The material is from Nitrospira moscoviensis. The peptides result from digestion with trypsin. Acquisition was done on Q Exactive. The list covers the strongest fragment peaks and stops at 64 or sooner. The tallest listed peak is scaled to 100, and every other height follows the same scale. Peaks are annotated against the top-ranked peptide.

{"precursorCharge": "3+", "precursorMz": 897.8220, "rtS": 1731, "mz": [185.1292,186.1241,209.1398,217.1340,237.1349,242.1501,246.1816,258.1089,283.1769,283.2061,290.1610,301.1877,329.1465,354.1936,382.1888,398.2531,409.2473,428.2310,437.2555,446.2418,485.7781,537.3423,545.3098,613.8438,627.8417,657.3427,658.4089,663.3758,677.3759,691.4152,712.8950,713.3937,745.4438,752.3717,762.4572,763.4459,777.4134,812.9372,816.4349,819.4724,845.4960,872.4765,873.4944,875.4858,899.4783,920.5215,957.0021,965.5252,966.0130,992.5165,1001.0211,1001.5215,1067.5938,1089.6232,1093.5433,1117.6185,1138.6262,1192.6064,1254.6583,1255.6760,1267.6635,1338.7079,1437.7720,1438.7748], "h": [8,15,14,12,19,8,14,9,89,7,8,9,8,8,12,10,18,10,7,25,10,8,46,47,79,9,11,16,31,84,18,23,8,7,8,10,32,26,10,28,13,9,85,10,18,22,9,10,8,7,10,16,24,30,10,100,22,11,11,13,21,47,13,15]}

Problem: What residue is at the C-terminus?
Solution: Residue: lysine (K).

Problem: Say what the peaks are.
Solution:
- y2 +VK, 246.1816
- y3 +Y, 409.2473
- y4 +K, 537.3423
- y6 +PG, 691.4152
- y7 +A, 762.4572
- y8 +G, 819.4724
- y9 +T, 920.5215
- y10 +F, 1067.5938
- y11 +A, 1138.6262
- y12 +E, 1267.6635
- y13 +A, 1338.7079
- y14 +V, 1437.7720
- b2 +IQ, 242.1501
- b3 +R, 398.2531
- b5 +FL, 658.4089
- b6 +S, 745.4438
- b7 +Q, 873.4944
- b7++, 437.2555
- b8++ +P, 485.7781
- b9 +F, 1117.6185
- b10 +H, 1254.6583
- b10++, 627.8417
- b11++ +V, 677.3759
- b12++ +A, 712.8950
- b13++ +E, 777.4134
- b14++ +A, 812.9372
- b18++, 1001.0211
- b17-NH3++, 957.0021
- b18-NH3++, 992.5165
- a7, 845.4960
- a9, 1089.6232
- int. GK, 186.1241
- int. HV-CO, 209.1398
- int. HV, 237.1349
- int. PGK, 283.1769
- int. PFH, 382.1888
- int. PGKY, 446.2418
- int. PGKYV, 545.3098
- b12++ M+1, 713.3937
- b18++ M+1, 1001.5215
- y14 M+1, 1438.7748

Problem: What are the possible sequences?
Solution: IQRFLSQPFHVAEAFTGAPGKYVK
How sure: near certain, 99%